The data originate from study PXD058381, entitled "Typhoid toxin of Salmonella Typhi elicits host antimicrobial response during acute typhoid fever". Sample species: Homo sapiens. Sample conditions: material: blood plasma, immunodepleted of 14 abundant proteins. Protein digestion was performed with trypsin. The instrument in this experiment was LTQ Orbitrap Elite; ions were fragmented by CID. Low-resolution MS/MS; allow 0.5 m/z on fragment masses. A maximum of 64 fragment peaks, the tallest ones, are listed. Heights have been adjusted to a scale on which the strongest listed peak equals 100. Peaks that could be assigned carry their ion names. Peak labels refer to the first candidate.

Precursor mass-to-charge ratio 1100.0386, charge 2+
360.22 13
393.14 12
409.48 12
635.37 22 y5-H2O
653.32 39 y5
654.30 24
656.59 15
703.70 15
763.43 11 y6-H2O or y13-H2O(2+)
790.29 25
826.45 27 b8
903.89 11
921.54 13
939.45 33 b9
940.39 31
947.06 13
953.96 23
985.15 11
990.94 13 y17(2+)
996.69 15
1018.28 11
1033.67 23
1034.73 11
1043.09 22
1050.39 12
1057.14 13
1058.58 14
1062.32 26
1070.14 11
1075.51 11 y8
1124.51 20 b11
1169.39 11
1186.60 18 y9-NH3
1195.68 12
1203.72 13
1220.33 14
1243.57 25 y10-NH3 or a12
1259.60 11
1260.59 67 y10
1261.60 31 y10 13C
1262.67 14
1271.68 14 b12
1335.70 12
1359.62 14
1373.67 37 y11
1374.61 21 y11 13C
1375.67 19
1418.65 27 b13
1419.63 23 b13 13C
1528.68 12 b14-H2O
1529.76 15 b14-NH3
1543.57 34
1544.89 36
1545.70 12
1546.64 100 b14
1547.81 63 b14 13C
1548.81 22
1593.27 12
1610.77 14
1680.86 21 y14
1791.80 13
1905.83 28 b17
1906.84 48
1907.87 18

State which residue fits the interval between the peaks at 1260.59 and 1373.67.
They sit 113.08 apart, and that matches leucine or isoleucine (L/I) (residue mass 113.08).

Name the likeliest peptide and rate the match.
  MSAQTHGLLGQFFQPFDFK | 99%

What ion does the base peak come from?
The m/z 1546.64 peak is b14, meaning the first 14 residues (MSAQTHGLLGQFFQ), charge 1+.

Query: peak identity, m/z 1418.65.
m/z: 1418.65 | Ion: b13 | Description: the first 13 residues (MSAQTHGLLGQFF), charge 1+

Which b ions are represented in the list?
b8, b9, b11, b12, b13, b14 and b17.